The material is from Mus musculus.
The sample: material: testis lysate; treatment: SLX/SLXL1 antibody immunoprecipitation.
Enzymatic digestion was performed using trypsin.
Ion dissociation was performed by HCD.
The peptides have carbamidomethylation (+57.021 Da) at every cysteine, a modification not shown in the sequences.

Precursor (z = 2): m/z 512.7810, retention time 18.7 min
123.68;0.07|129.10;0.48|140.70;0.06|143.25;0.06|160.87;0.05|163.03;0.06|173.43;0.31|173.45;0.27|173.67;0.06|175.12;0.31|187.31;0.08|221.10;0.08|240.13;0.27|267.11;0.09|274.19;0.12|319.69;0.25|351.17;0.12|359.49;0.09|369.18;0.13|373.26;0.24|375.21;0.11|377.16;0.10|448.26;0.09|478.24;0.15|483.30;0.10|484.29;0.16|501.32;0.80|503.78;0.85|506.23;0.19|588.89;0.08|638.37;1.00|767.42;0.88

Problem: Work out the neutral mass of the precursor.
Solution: First m/z − 1.00728, then × 2: 1023.547 Da.

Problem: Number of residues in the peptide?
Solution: The peptide has 8 residues.

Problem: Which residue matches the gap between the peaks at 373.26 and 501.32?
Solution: Gap 128.06: glutamine (Q), residue mass 128.06.

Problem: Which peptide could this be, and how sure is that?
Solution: EKEHQVVR [0.99]

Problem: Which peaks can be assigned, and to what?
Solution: 175.12 y1 | 240.13 b2-H2O | 267.11 int. EH | 274.19 y2 | 319.69 y5^2+ | 369.18 b3-H2O | 373.26 y3 | 375.21 y6-H2O^2+ | 448.26 y7^2+ | 483.30 y4-H2O | 484.29 y4-NH3 | 501.32 y4 | 503.78 precursor-H2O^2+ | 506.23 b4-H2O | 638.37 y5 | 767.42 y6

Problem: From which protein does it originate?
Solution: Pinin (Pnn, O35691), residues 291 to 298.